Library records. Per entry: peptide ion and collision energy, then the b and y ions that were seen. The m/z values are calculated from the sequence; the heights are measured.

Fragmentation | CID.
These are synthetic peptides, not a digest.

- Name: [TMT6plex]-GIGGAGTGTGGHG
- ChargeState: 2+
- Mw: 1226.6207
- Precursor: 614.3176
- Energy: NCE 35
| # | m/z | relative abundance | Ion |
| ---: | ---: | ---: | ---: |
| 1 | 213.098 | 23 | y2 |
| 2 | 270.120 | 8 | y3 |
| 3 | 287.192 | 6 | b1 |
| 4 | 327.141 | 12 | y4 |
| 5 | 386.173 | 3 | y10^2 |
| 6 | 400.276 | 12 | b2 |
| 7 | 414.683 | 2 | y11^2 |
| 8 | 428.189 | 12 | y5 |
| 9 | 457.297 | 6 | b3 |
| 10 | 471.225 | 6 | y12^2 |
| 11 | 485.210 | 17 | y6 |
| 12 | 514.319 | 12 | b4 |
| 13 | 576.802 | 100 | b12^2 |
| 14 | 585.356 | 35 | b5 |
| 15 | 586.258 | 25 | y7 |
| 16 | 642.377 | 12 | b6 |
| 17 | 643.279 | 17 | y8 |
| 18 | 714.317 | 5 | y9 |
| 19 | 743.425 | 25 | b7 |
| 20 | 771.338 | 6 | y10 |
| 21 | 800.446 | 18 | b8 |
| 22 | 828.359 | 12 | y11 |
| 23 | 901.494 | 32 | b9 |
| 24 | 941.444 | 5 | y12 |
| 25 | 958.516 | 31 | b10 |
| 26 | 1015.537 | 98 | b11 |

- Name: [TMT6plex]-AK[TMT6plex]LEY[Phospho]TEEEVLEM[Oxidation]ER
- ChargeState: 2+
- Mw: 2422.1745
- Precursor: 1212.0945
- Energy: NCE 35
| # | m/z | relative abundance | Ion |
| ---: | ---: | ---: | ---: |
| 1 | 451.197 | 14 | y3 |
| 2 | 461.221 | 1 | y7^2 |
| 3 | 525.742 | 2 | y8^2 |
| 4 | 580.240 | 19 | y4 |
| 5 | 590.264 | 4 | y9^2 |
| 6 | 658.465 | 87 | b2 |
| 7 | 687.360 | 5 | b7^2 |
| 8 | 693.324 | 46 | y5 |
| 9 | 751.881 | 4 | b8^2 |
| 10 | 762.302 | 12 | y11^2 |
| 11 | 771.549 | 62 | b3 |
| 12 | 792.392 | 39 | y6 |
| 13 | 816.402 | 28 | b9^2 |
| 14 | 826.823 | 7 | y12^2 |
| 15 | 865.936 | 27 | b10^2 |
| 16 | 883.366 | 16 | y13^2 |
| 17 | 900.592 | 100 | b4 |
| 18 | 921.435 | 47 | y7 |
| 19 | 922.478 | 39 | b11^2 |
| 20 | 987.000 | 80 | b12^2 |
| 21 | 1050.477 | 60 | y8 |
| 22 | 1060.517 | 24 | b13^2 |
| 23 | 1061.995 | 74 | y14^2 |
| 24 | 1143.622 | 47 | b5 |
| 25 | 1244.669 | 17 | b6 |
| 26 | 1280.568 | 16 | y10 |
| 27 | 1373.712 | 60 | b7 |
| 28 | 1502.754 | 76 | b8 |
| 29 | 1523.597 | 45 | y11 |
| 30 | 1631.797 | 64 | b9 |
| 31 | 1652.640 | 19 | y12 |
| 32 | 1730.865 | 56 | b10 |
| 33 | 1765.724 | 28 | y13 |
| 34 | 1843.949 | 38 | b11 |
| 35 | 1972.992 | 64 | b12 |

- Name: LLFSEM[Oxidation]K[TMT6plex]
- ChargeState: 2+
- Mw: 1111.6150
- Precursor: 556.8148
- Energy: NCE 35
| # | m/z | relative abundance | Ion |
| ---: | ---: | ---: | ---: |
| 1 | 227.175 | 9 | b2 |
| 2 | 370.197 | 5 | y4^2 |
| 3 | 374.244 | 5 | b3 |
| 4 | 376.276 | 19 | y1 |
| 5 | 443.731 | 100 | y5^2 |
| 6 | 461.276 | 5 | b4 |
| 7 | 500.273 | 8 | y6^2 |
| 8 | 523.311 | 28 | y2 |
| 9 | 590.318 | 6 | b5 |
| 10 | 652.354 | 13 | y3 |
| 11 | 737.354 | 5 | b6 |
| 12 | 739.386 | 31 | y4 |
| 13 | 886.454 | 15 | y5 |

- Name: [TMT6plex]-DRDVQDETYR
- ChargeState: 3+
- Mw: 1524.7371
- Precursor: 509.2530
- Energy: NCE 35
| # | m/z | relative abundance | Ion |
| ---: | ---: | ---: | ---: |
| 1 | 175.119 | 10 | y1 |
| 2 | 251.153 | 5 | b2^2 |
| 3 | 308.666 | 35 | b3^2 |
| 4 | 338.182 | 5 | y2 |
| 5 | 345.197 | 9 | b1 |
| 6 | 358.200 | 3 | b4^2 |
| 7 | 406.183 | 1 | y6^2 |
| 8 | 422.230 | 10 | b5^2 |
| 9 | 439.230 | 21 | y3 |
| 10 | 479.743 | 100 | b6^2 |
| 11 | 544.265 | 27 | b7^2 |
| 12 | 568.273 | 51 | y4 |
| 13 | 591.281 | 11 | y9^2 |
| 14 | 594.788 | 35 | b8^2 |
| 15 | 616.325 | 3 | b3 |
| 16 | 676.320 | 30 | b9^2 |
| 17 | 683.299 | 24 | y5 |
| 18 | 715.394 | 2 | b4 |
| 19 | 811.358 | 7 | y6 |
| 20 | 910.427 | 10 | y7 |
| 21 | 1025.453 | 2 | y8 |
| 22 | 1188.569 | 1 | b8 |

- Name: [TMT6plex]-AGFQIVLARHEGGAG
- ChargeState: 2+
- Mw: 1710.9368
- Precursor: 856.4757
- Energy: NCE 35
| # | m/z | relative abundance | Ion |
| ---: | ---: | ---: | ---: |
| 1 | 301.207 | 20 | b1 |
| 2 | 358.229 | 12 | b2 |
| 3 | 434.225 | 8 | y9^2 |
| 4 | 505.297 | 20 | b3 |
| 5 | 527.221 | 20 | y6 |
| 6 | 593.369 | 32 | b9^2 |
| 7 | 604.331 | 45 | y12^2 |
| 8 | 633.356 | 50 | b4 |
| 9 | 661.898 | 38 | b10^2 |
| 10 | 677.865 | 15 | y13^2 |
| 11 | 683.322 | 25 | y7 |
| 12 | 706.376 | 5 | y14^2 |
| 13 | 726.420 | 100 | b11^2 |
| 14 | 746.440 | 52 | b5 |
| 15 | 754.359 | 38 | y8 |
| 16 | 754.930 | 43 | b12^2 |
| 17 | 783.441 | 25 | b13^2 |
| 18 | 818.960 | 95 | b14^2 |
| 19 | 845.508 | 25 | b6 |
| 20 | 867.443 | 30 | y9 |
| 21 | 958.592 | 38 | b7 |
| 22 | 966.512 | 43 | y10 |
| 23 | 1029.629 | 27 | b8 |
| 24 | 1079.596 | 27 | y11 |
| 25 | 1185.731 | 18 | b9 |
| 26 | 1207.654 | 22 | y12 |
| 27 | 1354.723 | 10 | y13 |
| 28 | 1411.744 | 27 | y14 |

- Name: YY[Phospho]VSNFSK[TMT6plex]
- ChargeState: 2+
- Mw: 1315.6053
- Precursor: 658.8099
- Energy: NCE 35
| # | m/z | relative abundance | Ion |
| ---: | ---: | ---: | ---: |
| 1 | 376.276 | 64 | y1 |
| 2 | 407.100 | 45 | b2 |
| 3 | 455.763 | 4 | y6^2 |
| 4 | 463.308 | 89 | y2 |
| 5 | 506.169 | 43 | b3 |
| 6 | 577.278 | 13 | y7^2 |
| 7 | 593.201 | 27 | b4 |
| 8 | 610.376 | 100 | y3 |
| 9 | 707.244 | 16 | b5 |
| 10 | 724.419 | 26 | y4 |
| 11 | 811.451 | 53 | y5 |
| 12 | 854.312 | 40 | b6 |
| 13 | 910.520 | 41 | y6 |
| 14 | 941.344 | 21 | b7 |